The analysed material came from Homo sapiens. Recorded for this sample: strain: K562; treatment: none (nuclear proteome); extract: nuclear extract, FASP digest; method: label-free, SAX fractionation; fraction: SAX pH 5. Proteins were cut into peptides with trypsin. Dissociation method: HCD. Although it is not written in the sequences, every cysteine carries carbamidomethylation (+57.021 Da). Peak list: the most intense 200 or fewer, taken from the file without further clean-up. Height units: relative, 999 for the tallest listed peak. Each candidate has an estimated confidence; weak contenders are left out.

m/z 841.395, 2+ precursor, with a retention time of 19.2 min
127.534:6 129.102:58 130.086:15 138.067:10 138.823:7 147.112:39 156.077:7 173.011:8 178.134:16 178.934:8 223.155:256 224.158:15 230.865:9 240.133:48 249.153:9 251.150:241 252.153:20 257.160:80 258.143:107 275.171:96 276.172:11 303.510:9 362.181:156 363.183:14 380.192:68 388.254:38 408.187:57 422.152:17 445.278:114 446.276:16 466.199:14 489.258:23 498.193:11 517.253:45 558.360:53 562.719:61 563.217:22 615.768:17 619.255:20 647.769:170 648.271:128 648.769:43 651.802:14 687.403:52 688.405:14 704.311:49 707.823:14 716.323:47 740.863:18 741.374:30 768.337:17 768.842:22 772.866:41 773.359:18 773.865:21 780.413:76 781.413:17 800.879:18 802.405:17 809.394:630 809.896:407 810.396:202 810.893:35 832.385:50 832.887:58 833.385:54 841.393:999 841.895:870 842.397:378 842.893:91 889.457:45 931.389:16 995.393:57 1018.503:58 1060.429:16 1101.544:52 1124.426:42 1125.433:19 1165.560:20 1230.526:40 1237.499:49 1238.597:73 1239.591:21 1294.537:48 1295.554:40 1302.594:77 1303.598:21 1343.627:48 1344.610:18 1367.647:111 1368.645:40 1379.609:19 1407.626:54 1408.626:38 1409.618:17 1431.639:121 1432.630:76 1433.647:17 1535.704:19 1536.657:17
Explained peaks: 129.102 -> y1-H2O, 130.086 -> y1-NH3, 147.112 -> y1, 223.155 -> a2, 224.158 -> a2 iso1, 251.150 -> b2, 252.153 -> b2 iso1, 257.160 -> y2-H2O, 258.143 -> y2-NH3, 275.171 -> y2, 276.172 -> y2 iso1, 362.181 -> b3-H2O, 363.183 -> b3-H2O iso1, 380.192 -> b3, 388.254 -> y3, 445.278 -> y4, 489.258 -> a4, 498.193 -> b8 2+, 517.253 -> b4, 558.360 -> y5, 562.719 -> b9 2+, 563.217 -> b9 2+ iso1, 619.255 -> b10 2+, 647.769 -> b11 2+, 648.271 -> b11 2+ iso1, 648.769 -> b11 2+ iso2, 651.802 -> y11 2+, 687.403 -> y6, 688.405 -> y6 iso1, 704.311 -> b12 2+, 716.323 -> y12 2+, 740.863 -> y13-CH4SO 2+, 768.337 -> b13 2+, 768.842 -> b13 2+ iso1, 772.866 -> y13 2+, 809.394 -> precursor-CH4SO 2+, 809.896 -> precursor-CH4SO 2+ iso1, 810.396 -> precursor-CH4SO 2+ iso2, 810.893 -> precursor-CH4SO 2+ iso3, 832.385 -> precursor-H2O 2+, 832.887 -> precursor-NH3 2+, 833.385 -> precursor-NH3 2+ iso1, 841.393 -> precursor 2+, 841.895 -> precursor 2+ iso1, 842.397 -> precursor 2+ iso2, 842.893 -> precursor 2+ iso3, 889.457 -> y8, 931.389 -> b8-CH4SO, 995.393 -> b8, 1018.503 -> y9, 1060.429 -> b9-CH4SO, 1101.544 -> y10-CH4SO, 1124.426 -> b9, 1125.433 -> b9 iso1, 1237.499 -> b10, 1238.597 -> y11-CH4SO, 1239.591 -> y11-CH4SO iso1, 1294.537 -> b11, 1302.594 -> y11, 1303.598 -> y11 iso1, 1343.627 -> b12-CH4SO, 1367.647 -> y12-CH4SO, 1368.645 -> y12-CH4SO iso1, 1407.626 -> b12, 1408.626 -> b12 iso1, 1409.618 -> b12 iso2, 1431.639 -> y12, 1432.630 -> y12 iso1
Match: HIEHM(+15.99)ESDELGLQK (0.99)
Molecular formula: C70H112N20O26S
Calculated monoisotopic mass: 1680.7777 Da
Share of listed intensity explained: 91%
Taxon: Homo sapiens
Order not shown by the fragments: S7-D8